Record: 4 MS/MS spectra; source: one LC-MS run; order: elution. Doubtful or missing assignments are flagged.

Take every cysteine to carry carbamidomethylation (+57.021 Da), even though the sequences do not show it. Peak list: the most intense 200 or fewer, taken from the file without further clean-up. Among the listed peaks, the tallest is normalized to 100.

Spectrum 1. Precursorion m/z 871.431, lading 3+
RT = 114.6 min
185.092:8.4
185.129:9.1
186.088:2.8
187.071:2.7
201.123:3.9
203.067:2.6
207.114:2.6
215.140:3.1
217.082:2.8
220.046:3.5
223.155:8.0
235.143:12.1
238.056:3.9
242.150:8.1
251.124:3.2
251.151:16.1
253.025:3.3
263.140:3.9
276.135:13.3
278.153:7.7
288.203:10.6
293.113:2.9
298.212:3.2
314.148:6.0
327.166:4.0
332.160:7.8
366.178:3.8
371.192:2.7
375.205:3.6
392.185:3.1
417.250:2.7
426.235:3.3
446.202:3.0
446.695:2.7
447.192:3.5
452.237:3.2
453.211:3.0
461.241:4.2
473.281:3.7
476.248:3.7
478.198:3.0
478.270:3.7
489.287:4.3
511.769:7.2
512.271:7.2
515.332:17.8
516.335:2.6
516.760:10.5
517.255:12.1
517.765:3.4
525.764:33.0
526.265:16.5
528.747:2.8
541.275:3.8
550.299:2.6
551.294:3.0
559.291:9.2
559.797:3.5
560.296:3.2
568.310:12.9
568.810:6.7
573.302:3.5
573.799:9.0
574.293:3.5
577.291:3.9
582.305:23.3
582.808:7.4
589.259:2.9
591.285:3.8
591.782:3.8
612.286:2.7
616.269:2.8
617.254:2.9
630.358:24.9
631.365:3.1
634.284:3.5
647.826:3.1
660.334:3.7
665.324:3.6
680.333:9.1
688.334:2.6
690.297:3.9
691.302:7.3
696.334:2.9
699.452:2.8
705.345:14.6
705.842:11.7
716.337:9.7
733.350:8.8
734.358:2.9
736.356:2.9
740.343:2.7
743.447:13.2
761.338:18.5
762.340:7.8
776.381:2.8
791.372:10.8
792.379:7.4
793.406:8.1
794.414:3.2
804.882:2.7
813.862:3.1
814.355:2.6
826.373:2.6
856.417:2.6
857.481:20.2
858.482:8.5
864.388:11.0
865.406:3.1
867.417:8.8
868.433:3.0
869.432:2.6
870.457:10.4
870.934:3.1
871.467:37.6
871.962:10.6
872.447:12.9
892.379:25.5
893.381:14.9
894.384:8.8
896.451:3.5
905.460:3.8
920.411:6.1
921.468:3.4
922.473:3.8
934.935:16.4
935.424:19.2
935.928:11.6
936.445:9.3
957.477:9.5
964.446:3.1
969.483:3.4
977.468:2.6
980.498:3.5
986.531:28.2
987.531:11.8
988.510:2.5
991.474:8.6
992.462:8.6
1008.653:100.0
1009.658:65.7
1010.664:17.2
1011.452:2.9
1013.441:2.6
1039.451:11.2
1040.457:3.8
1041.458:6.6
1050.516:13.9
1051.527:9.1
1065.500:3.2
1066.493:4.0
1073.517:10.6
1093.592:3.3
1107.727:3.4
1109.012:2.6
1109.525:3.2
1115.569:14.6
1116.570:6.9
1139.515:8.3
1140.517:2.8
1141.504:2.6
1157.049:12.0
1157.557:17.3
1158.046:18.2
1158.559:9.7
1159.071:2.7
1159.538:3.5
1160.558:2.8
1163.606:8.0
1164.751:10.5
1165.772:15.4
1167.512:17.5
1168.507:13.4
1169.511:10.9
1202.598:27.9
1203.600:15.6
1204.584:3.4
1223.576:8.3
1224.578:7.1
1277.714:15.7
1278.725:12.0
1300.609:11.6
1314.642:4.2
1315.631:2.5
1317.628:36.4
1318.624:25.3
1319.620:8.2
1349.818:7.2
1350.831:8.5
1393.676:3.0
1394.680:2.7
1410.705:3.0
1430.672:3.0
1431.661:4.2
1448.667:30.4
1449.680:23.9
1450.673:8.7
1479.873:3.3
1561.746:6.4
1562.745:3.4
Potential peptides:
- HLDKGELQEIMDSEENLDNILR isolated at M+1: 0.99
Elemental formula: C109H179N31O41S
Matched intensity: 41%
Backbone bonds with an ion: 17 of 21
Neutral mass: 2611.271 Da (M+1 peak)
Peak labels: 288.20 (y2), 515.33 (y4), 630.36 (y5), 743.45 (y6), 857.48 (y7), 986.53 (y8), 1115.57 (y9), 1202.60 (y10), 1317.63 (y11), 1448.67 (y12), 1561.75 (y13), 251.15 (b2), 366.18 (b3), 551.29 (b5), 680.33 (b6), 793.41 (b7), 921.47 (b8), 461.24 (b8(2+)), 1050.52 (b9), 525.76 (b9(2+)), 1163.61 (b10), 582.31 (b10(2+)), 647.83 (b11(2+)), 705.35 (b12(2+)), 934.94 (b16(2+)), 991.47 (b17(2+)), 969.48 (y8-NH3), 1300.61 (y11-NH3), 1430.67 (y12-H2O), 1431.66 (y12-NH3), 716.34 (y12-NH3(2+)), 957.48 (y16-H2O(2+)), 332.16 (b6-NH3(2+)), 776.38 (b7-NH3), 452.24 (b8-H2O(2+)), 516.76 (b9-H2O(2+)), 517.26 (b9-NH3(2+)), 573.30 (b10-H2O(2+)), 573.80 (b10-NH3(2+)), 696.33 (b12-H2O(2+)), 740.34 (b13-NH3(2+)), 223.16 (a2), 865.41 (precursor-NH3(3+)), 187.07 (internal GE), 203.07 (internal DS), 217.08 (internal SE), 242.15 (internal LQ), 371.19 (internal ELQ), 447.19 (internal IMDS), 516.34 (y4 isotope), 526.27 (b9(2+) isotope), 582.81 (b10(2+) isotope), 631.37 (y5 isotope), 705.84 (b12(2+) isotope), 794.41 (b7 isotope), 858.48 (y7 isotope), 922.47 (b8 isotope), 987.53 (y8 isotope), 1051.53 (b9 isotope), 1116.57 (y9 isotope), 1203.60 (y10 isotope), 1318.62 (y11 isotope), 1319.62 (y11 2nd isotope), 1449.68 (y12 isotope), 1450.67 (y12 2nd isotope), 1562.75 (y13 isotope)

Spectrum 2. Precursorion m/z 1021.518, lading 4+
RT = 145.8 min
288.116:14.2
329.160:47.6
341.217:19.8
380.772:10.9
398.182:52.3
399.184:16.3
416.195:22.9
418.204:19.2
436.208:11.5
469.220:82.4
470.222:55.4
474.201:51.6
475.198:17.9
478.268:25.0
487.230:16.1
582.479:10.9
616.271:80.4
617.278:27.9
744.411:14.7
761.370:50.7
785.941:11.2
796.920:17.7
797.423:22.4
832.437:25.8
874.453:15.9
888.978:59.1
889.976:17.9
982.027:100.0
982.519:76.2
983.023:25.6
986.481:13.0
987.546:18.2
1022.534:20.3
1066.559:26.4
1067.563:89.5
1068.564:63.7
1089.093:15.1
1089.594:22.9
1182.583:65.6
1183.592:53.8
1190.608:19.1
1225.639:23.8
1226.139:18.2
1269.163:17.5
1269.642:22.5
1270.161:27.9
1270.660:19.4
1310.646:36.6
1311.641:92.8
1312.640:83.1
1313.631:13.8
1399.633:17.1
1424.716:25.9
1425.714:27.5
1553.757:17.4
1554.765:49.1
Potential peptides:
- LFPIICPFGEEELSASDTLWLAGVTTSRPFTDDKLR isolated at M+1: 0.60
Neutral mass: 4082.043 Da (M+1 peak)
Peak labels: 796.92 (y14(2+)), 832.44 (y15(2+)), 888.98 (y16(2+)), 982.03 (y17(2+)), 1089.09 (y19(2+)), 1225.64 (y22(2+)), 1269.16 (y23(2+)), 744.41 (b6), 797.42 (y14(2+) isotope), 1089.59 (y19(2+) isotope), 1226.14 (y22(2+) isotope)

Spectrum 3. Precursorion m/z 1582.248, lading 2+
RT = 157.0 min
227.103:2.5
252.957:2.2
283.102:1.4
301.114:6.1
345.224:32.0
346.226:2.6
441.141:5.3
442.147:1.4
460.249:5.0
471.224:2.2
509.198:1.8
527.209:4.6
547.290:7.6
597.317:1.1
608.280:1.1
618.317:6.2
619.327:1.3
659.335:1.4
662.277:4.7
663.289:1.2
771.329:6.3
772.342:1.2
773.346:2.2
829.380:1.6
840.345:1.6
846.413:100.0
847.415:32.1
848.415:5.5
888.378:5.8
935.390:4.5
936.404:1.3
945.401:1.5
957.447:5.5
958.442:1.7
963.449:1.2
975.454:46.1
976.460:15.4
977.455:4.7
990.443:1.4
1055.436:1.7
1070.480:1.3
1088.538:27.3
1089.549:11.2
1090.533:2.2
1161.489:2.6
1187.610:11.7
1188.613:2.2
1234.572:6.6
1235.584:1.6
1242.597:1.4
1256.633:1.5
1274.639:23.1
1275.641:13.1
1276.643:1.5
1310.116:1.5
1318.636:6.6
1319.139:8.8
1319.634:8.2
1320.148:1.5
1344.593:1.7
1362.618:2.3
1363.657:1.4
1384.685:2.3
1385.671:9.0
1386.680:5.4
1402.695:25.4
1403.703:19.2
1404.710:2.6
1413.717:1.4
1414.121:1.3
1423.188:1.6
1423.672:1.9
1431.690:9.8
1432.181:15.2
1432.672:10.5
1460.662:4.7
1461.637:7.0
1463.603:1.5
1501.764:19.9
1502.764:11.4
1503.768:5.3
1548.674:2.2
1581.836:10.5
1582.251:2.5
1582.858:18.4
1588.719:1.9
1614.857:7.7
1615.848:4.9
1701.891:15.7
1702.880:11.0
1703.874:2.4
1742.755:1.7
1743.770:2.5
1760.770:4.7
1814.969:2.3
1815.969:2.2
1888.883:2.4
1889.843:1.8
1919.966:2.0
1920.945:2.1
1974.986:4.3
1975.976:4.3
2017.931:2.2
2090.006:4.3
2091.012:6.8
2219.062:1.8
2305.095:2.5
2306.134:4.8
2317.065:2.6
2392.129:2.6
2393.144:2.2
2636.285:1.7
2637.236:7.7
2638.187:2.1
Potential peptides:
- N[Deamidated]GQPEPFSSQDCLSLVQSVIEPMASDGLR isolated at M+1: 0.90
Elemental formula: C133H212N36O49S2
Matched intensity: 83%
Backbone bonds with an ion: 21 of 28
Neutral mass: 3162.481 Da (M+1 peak)
Peak labels: 345.22 (y3), 460.25 (y4), 547.29 (y5), 618.32 (y6), 846.41 (y8), 975.45 (y9), 1088.54 (y10), 1187.61 (y11), 1274.64 (y12), 1402.70 (y13), 1501.76 (y14), 1614.86 (y15), 1701.89 (y16), 1814.97 (y17), 1974.99 (y18), 2090.01 (y19), 2305.10 (y21), 2392.13 (y22), 2636.29 (y24), 1318.64 (y24(2+)), 1431.69 (y26(2+)), 301.11 (b3), 527.21 (b5), 771.33 (b7), 945.40 (b9), 1760.77 (b16), 2317.07 (b21), 829.38 (y8-NH3), 957.45 (y9-H2O), 1256.63 (y12-H2O), 1384.69 (y13-H2O), 1385.67 (y13-NH3), 1310.12 (y24-NH3(2+)), 1423.19 (y26-NH3(2+)), 283.10 (b3-H2O), 509.20 (b5-H2O), 840.35 (b8-H2O), 1055.44 (b10-H2O), 1742.76 (b16-H2O), 1743.77 (b16-NH3), 227.10 (internal PE), 471.22 (internal PEPF), 662.28 (internal PFSSQD), 346.23 (y3 isotope), 847.42 (y8 isotope), 848.42 (y8 2nd isotope), 958.44 (y9-H2O isotope), 976.46 (y9 isotope), 977.46 (y9 2nd isotope), 1089.55 (y10 isotope), 1188.61 (y11 isotope), 1275.64 (y12 isotope), 1276.64 (y12 2nd isotope), 1319.14 (y24(2+) isotope), 1319.63 (y24(2+) 2nd isotope), 1386.68 (y13-NH3 isotope), 1403.70 (y13 isotope), 1404.71 (y13 2nd isotope), 1432.18 (y26(2+) isotope), 1432.67 (y26(2+) 2nd isotope), 1502.76 (y14 isotope), 1503.77 (y14 2nd isotope), 1615.85 (y15 isotope), 1702.88 (y16 isotope), 1703.87 (y16 2nd isotope), 1815.97 (y17 isotope), 1975.98 (y18 isotope), 2091.01 (y19 isotope), 2393.14 (y22 isotope)

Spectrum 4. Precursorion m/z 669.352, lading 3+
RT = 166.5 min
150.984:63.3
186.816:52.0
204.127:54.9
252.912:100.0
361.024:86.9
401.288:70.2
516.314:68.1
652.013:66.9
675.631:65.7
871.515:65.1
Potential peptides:
- MVDIDDLNAFELLDILR isolated at M+1: 0.60
Neutral mass: 2005.034 Da (M+1 peak)
Peak labels: 401.29 (y3), 516.31 (y4), 871.52 (y7)

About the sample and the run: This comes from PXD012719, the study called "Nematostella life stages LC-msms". Sample origin: Nematostella vectensis. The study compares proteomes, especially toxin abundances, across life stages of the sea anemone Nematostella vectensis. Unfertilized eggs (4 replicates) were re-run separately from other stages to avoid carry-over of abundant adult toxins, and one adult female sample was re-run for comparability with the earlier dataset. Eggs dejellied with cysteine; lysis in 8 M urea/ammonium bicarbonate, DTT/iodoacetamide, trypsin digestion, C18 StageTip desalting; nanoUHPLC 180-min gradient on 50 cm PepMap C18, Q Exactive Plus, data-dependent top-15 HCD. Proteolysis: trypsin. Acquired with HCD fragmentation.